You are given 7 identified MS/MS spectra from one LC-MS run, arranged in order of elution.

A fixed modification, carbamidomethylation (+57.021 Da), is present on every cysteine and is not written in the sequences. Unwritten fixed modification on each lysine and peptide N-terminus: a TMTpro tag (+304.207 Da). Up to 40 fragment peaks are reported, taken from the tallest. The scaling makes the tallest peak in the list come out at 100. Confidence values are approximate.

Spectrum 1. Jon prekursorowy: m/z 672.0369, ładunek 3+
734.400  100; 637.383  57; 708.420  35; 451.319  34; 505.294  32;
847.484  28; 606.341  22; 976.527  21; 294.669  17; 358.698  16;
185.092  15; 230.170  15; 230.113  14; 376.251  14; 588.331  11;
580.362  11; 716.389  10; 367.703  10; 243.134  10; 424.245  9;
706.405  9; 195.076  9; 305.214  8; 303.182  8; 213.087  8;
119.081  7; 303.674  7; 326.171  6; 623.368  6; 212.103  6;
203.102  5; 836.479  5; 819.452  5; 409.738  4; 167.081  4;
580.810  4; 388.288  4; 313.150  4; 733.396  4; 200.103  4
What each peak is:
ion	m/z
y1	451.319
y2	580.362
y3	637.383
y4	708.420
y5	836.479
b1	376.251
b2	505.294
b3	606.341
b4	734.400
b5	847.484
b6	976.527
y5-NH3	819.452
y5-H2O++	409.738
b3-H2O	588.331
b4-H2O	716.389
a4	706.405
int. TT-H2O	185.092
int. QA	200.103
int. TT	203.102
int. TQ-H2O	212.103
int. TQ	230.113
int. LE	243.134
cleaved tag	305.214
Rank 1: AETQLETTQAGEK, almost certain, 99%
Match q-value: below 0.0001; Measured neutral mass: 2013.089 Da; Stretches of unproven order: none

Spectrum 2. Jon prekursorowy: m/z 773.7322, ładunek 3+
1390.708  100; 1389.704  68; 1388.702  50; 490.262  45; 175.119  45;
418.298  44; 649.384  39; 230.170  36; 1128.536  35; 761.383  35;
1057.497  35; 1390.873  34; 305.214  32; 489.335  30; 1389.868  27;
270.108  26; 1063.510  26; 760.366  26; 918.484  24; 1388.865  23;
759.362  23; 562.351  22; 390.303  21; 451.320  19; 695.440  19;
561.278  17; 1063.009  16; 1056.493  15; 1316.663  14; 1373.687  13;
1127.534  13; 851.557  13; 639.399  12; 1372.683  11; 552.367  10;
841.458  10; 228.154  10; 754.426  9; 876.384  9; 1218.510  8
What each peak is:
ion	m/z
y1	451.320
y2	552.367
y3	639.399
y4	754.426
y5	841.458
b3	562.351
b4	649.384
b7	918.484
cleaved tag	305.214
Rank 1: TGVSPGDVSDSATSDSTK, highly likely, 90%
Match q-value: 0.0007; Measured neutral mass: 2318.175 Da; Stretches of unproven order: T1-V3, P5-D7, V8-T13
Probably mixed in: IAPAEGPDVSER, 2+, precursor 772.92. Ions: y1 175.119, b2 489.335, y4 490.262, y7 759.362, y10 1056.493, y11 1127.534

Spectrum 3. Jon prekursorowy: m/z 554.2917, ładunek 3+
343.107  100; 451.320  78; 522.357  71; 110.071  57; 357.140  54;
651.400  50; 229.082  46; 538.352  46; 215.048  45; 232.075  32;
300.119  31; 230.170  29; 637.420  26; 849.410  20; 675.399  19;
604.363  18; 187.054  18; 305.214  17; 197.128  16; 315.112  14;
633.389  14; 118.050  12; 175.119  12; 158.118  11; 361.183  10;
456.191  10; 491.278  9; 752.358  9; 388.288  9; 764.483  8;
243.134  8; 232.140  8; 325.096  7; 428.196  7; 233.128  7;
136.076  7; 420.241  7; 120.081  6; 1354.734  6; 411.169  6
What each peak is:
ion	m/z
y1	175.119
y2	232.140
y3	361.183
y6	752.358
y7	849.410
b1	420.241
b2	491.278
b3	604.363
b4	675.399
imm(H)	110.071
imm(Y)	136.076
cleaved tag	305.214
Rank 1: DALAHPYLDEGR, almost certain, 99%
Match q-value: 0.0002; Measured neutral mass: 1659.853 Da; Stretches of unproven order: Y7-D9

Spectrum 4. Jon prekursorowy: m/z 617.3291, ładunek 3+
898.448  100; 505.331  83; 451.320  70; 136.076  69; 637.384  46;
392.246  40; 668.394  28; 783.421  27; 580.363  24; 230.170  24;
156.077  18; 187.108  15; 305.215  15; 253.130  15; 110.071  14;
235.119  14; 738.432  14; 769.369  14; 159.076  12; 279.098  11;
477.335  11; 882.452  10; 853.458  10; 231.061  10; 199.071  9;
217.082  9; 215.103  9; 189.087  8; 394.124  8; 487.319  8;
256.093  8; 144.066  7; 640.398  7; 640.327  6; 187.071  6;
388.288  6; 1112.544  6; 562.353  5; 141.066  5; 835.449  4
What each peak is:
ion	m/z
y1	451.320
y2	580.363
y3	637.384
y4	738.432
y5	853.458
b1	392.246
b2	505.331
b3	668.394
b4	783.421
b5	898.448
b7	1112.544
y2-H2O	562.353
y5-H2O	835.449
b2-H2O	487.319
a2	477.335
a3	640.398
int. TG-H2O	141.066
int. TG	159.076
int. GE	187.071
int. DV-CO	187.108
int. DT-CO	189.087
int. DT-H2O	199.071
int. DV	215.103
int. DT	217.082
int. DD	231.061
int. YD	279.098
int. YDD	394.124
imm(Y)	136.076
cleaved tag	305.215
Rank 1: SLYDDVDTGEK, almost certain, 99%
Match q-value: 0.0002; Measured neutral mass: 1848.965 Da; Stretches of unproven order: none

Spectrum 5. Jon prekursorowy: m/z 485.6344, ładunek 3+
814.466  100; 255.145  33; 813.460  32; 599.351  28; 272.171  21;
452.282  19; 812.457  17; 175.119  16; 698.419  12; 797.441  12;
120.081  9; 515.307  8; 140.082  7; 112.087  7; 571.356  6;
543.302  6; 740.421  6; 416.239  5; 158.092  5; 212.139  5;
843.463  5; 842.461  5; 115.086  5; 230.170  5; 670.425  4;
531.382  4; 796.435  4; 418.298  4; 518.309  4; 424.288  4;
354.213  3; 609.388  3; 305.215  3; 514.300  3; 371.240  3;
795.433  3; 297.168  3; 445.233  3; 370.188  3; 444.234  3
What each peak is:
ion	m/z
y3	609.388
b1	418.298
b2	531.382
cleaved tag	305.215
Rank 1: ILMSPSAK, highly likely, 90%
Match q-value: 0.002; Measured neutral mass: 1453.881 Da; Stretches of unproven order: M3-P5, S6-K8

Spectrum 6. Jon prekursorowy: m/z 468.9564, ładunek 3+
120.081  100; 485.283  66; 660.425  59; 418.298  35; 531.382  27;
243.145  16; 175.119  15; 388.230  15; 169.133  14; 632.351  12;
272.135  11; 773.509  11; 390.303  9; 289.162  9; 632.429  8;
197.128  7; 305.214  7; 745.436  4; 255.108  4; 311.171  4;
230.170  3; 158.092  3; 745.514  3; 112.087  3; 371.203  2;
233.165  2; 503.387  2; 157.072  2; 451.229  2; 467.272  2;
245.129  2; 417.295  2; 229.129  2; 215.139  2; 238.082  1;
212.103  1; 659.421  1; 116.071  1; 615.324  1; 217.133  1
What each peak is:
ion	m/z
y1	175.119
y2	289.162
y3	388.230
y4	485.283
y4++	243.145
y5	632.351
y6	745.436
b1	418.298
b2	531.382
b3	660.425
b4	773.509
y1-NH3	158.092
y2-NH3	272.135
y3-NH3	371.203
y4-H2O	467.272
y5-NH3	615.324
a1	390.303
a2	503.387
a3	632.429
a4	745.514
int. PV-CO	169.133
int. PV	197.128
int. FP-CO	217.133
int. FP	245.129
int. PVN	311.171
imm(R-NH3)	112.087
imm(F)	120.081
cleaved tag	305.214
Rank 1: LLELFPVNR, almost certain, 99%
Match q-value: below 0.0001; Measured neutral mass: 1403.847 Da; Stretches of unproven order: none

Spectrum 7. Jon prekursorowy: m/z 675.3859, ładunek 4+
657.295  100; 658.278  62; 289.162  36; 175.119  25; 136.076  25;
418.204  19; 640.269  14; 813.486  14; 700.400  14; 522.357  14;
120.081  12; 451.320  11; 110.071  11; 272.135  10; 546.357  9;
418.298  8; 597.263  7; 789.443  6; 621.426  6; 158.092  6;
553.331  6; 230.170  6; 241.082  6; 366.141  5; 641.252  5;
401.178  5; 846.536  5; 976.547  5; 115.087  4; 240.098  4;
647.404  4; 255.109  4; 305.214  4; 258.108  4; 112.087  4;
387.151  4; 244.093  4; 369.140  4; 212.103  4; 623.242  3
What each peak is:
ion	m/z
y1	451.320
y2	522.357
y3	621.426
y5	846.536
b2	553.331
b3	700.400
b4	813.486
b5	976.547
imm(H)	110.071
imm(F)	120.081
imm(Y)	136.076
cleaved tag	305.214
Rank 1: FTFLYVGDQLHLNPQVAK, highly likely, 90%
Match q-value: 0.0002; Measured neutral mass: 2697.514 Da; Stretches of unproven order: F1-T2, V6-N13, P14-Q15

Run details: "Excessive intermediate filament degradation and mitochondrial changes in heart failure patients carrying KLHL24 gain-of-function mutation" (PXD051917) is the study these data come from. Organism(s): Homo sapiens. Peptides were produced with trypsin as the protease. How were the spectra acquired? On Orbitrap Exploris 480, using HCD.